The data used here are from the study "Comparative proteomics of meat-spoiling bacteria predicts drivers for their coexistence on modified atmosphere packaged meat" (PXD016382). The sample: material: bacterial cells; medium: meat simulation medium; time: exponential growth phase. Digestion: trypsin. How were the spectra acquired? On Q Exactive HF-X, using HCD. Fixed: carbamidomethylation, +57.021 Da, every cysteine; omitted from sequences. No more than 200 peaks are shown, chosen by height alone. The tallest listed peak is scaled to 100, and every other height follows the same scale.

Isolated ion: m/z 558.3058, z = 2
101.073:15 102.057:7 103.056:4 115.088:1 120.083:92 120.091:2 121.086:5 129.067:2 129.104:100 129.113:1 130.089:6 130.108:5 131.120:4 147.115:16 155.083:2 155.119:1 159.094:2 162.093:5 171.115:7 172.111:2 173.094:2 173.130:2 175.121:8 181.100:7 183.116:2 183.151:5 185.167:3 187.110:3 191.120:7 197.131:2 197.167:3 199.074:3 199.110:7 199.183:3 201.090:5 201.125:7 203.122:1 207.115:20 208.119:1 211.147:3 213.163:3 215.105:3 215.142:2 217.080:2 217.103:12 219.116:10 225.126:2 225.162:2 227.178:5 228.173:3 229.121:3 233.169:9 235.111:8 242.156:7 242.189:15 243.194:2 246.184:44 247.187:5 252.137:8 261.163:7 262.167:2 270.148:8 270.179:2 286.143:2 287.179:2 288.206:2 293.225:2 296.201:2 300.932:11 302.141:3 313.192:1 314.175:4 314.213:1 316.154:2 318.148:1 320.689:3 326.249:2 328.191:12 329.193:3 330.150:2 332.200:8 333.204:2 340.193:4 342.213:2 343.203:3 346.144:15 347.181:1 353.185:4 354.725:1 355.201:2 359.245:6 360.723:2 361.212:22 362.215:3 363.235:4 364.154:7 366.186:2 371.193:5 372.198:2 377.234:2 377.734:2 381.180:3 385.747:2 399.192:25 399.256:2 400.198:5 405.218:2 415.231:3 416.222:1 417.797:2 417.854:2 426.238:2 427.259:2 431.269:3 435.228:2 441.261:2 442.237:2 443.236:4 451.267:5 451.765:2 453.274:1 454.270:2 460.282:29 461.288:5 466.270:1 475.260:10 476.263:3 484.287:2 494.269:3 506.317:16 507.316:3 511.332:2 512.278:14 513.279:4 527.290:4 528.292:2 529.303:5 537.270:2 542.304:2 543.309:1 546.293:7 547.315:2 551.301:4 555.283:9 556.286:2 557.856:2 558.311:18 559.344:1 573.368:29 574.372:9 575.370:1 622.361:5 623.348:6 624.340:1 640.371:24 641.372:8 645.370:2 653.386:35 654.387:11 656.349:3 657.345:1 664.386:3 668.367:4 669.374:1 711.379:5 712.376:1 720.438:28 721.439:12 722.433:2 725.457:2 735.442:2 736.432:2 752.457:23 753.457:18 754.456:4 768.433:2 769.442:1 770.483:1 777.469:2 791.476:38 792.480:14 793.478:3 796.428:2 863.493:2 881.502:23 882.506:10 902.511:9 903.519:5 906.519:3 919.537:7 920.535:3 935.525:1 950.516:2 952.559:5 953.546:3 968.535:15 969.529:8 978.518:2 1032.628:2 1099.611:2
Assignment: FSEVFFAIR
Conf.: 99%
Modifications: none | Calculated monoisotopic mass: 1114.5811 Da | Error: +14.3 ppm | Share of listed intensity explained: 26% | Bond coverage: 8 of 8 | Observed mass: 1114.597 Da
Fragment annotation:
  102.057 immonium E
  120.083 immonium F
  121.086 immonium F 13C
  175.121 y1
  207.115 a2
  208.119 a2 13C
  217.103 b2-H2O
  235.111 b2
  288.206 y2
  316.154 int SEV
  332.200 int FAI
  333.204 int FAI 13C
  346.144 b3-H2O
  359.245 y3
  364.154 b3
  366.186 int FFA
  506.317 y4
  507.316 y4 13C
  653.386 y5
  654.387 y5 13C
  752.457 y6
  863.493 y7-H2O
  881.502 y7
  882.506 y7 13C
  950.516 y8-H2O
  968.535 y8
  969.529 y8 13C
Probable second peptide in the scan: LKPTAELQAFLVDVK, 3+, precursor 558.00. Ions: y1 147.115, b2 242.189, y2 246.184, y3 361.212, y4 460.282, b5 511.332, y5 573.368, b6 640.371, y6 720.438, b7 753.457, y7 791.476, y8 919.537, b9 952.559, y9 1032.628